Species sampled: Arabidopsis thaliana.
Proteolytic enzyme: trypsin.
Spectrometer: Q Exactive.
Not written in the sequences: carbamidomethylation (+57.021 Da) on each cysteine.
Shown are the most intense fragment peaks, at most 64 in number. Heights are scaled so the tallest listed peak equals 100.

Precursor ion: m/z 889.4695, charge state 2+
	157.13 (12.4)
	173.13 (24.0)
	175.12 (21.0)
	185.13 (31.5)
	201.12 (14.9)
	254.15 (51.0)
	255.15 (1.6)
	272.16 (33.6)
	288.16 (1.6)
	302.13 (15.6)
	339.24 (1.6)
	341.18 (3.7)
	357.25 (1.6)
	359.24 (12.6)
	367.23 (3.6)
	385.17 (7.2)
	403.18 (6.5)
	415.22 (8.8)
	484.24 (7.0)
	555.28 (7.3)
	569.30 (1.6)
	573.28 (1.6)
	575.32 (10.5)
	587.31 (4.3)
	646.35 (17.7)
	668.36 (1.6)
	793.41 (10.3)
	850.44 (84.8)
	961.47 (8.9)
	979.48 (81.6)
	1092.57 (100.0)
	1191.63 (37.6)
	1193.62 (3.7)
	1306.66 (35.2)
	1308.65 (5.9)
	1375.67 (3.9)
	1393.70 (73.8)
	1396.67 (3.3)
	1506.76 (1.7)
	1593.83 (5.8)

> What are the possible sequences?
1) IASISDVIEGFASEALR 99%

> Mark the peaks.
157.13 a2
173.13 int(SI-CO)
175.12 y1
185.13 b2
201.12 int(SI)
254.15 b3-H2O
272.16 b3
288.16 int(SIS)
302.13 int(SDV)
359.24 y3
367.23 b4-H2O
403.18 int(SISD)
415.22 int(ISDV)
569.30 b6-H2O
575.32 y5
587.31 b6
646.35 y6
668.36 b7-H2O
793.41 y7
850.44 y8
961.47 y9-H2O
979.48 y9
1092.57 y10
1191.63 y11
1306.66 y12
1375.67 y13-H2O
1393.70 y13

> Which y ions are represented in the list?
y1, y3, y5, y6, y7, y8, y9, y10, y11, y12 and y13.

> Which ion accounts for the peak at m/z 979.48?
The peak at m/z 979.48 comes from y9, that is, the last 9 residues (EGFASEALR), charge 1+.